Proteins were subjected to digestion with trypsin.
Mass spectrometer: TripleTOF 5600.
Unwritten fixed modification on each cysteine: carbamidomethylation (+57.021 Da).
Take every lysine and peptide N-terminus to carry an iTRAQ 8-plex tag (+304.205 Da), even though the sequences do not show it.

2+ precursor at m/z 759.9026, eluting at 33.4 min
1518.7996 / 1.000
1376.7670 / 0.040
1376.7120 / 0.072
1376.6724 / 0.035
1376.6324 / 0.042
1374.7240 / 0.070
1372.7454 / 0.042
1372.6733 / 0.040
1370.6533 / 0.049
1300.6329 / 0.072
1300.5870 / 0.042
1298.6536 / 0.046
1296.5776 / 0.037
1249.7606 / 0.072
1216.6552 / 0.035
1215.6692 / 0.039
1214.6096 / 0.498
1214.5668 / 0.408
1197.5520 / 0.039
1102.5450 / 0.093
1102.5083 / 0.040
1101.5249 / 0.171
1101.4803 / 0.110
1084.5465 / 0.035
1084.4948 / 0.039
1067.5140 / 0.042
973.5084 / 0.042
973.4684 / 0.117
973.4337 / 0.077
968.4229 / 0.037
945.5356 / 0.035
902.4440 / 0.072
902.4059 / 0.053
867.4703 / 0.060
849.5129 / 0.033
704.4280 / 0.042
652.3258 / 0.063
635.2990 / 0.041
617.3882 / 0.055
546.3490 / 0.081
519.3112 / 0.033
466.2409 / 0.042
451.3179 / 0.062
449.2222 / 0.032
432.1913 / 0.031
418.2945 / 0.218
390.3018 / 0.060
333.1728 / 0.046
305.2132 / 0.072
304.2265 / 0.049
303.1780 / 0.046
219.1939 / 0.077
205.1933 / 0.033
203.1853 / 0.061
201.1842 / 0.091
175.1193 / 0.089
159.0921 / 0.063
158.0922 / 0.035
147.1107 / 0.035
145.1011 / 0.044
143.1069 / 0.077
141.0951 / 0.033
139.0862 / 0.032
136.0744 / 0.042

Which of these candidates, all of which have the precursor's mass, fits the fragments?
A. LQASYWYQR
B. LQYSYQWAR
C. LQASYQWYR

A, namely LQASYWYQR.

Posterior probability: 99%
Annotation: imm. Y (136.07), y1-NH3 (158.09), imm. W (159.09), y1 (175.12), y2 (303.18), intact tag (305.21), a1 (390.30), b1 (418.29), y3-NH3 (449.22), y3 (466.24), b2 (546.35), b3 (617.39), y4-NH3 (635.30), y4 (652.33), b4 (704.43), y6 (902.41), y7 (973.47), y8-NH3 (1084.49), y8 (1101.52), precursor (1518.80)